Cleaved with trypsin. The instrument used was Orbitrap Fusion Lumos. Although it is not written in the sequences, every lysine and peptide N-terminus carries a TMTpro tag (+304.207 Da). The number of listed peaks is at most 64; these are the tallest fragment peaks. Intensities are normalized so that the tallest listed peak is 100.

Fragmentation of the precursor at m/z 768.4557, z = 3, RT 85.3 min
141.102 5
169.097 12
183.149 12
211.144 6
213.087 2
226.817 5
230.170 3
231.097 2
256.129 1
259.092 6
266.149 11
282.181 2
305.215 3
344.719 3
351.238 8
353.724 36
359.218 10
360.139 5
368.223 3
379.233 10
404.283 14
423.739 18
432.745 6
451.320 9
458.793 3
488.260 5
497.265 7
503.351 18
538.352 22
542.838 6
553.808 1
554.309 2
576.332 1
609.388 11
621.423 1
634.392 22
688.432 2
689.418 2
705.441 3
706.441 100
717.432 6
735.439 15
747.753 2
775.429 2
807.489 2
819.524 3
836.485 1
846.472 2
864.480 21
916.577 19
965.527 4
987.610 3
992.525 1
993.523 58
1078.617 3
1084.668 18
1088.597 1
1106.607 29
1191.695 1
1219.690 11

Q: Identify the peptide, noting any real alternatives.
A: VVMTEELLPAPIPASK (confident, 99%)

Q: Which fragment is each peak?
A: 141.102 = PA-CO internal, 169.097 = PA internal, 183.149 = LP-CO internal, 211.144 = LP internal, 213.087 = TE-H2O internal, 231.097 = TE internal, 256.129 = PAS internal, 259.092 = EE internal, 266.149 = PAP internal, 282.181 = LPA internal, 305.215 = cleaved tag, 344.719 = y4-H2O 2+, 353.724 = y4 2+, 360.139 = TEE internal, 379.233 = LPAP internal, 404.283 = b1, 451.320 = y1, 458.793 = y6 2+, 503.351 = b2, 538.352 = y2, 542.838 = y8 2+, 609.388 = y3, 634.392 = b3, 688.432 = y4-H2O, 689.418 = y4-NH3, 706.441 = y4, 717.432 = b4-H2O, 735.439 = b4, 819.524 = y5, 836.485 = a5, 846.472 = b5-H2O, 864.480 = b5, 916.577 = y6, 965.527 = a6, 987.610 = y7, 993.523 = b6, 1078.617 = a7, 1084.668 = y8, 1088.597 = b7-H2O, 1106.607 = b7, 1191.695 = a8, 1219.690 = b8

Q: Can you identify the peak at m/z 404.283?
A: At m/z 404.283 the ion is b1, which denotes the first residue (V), charge 1+.

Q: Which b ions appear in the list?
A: b1, b2, b3, b4, b5, b6, b7 and b8.

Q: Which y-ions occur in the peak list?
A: y1, y2, y3, y4, y5, y6, y7 and y8.

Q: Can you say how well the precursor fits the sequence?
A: The computed m/z is 768.4562; the error is therefore -0.6 ppm.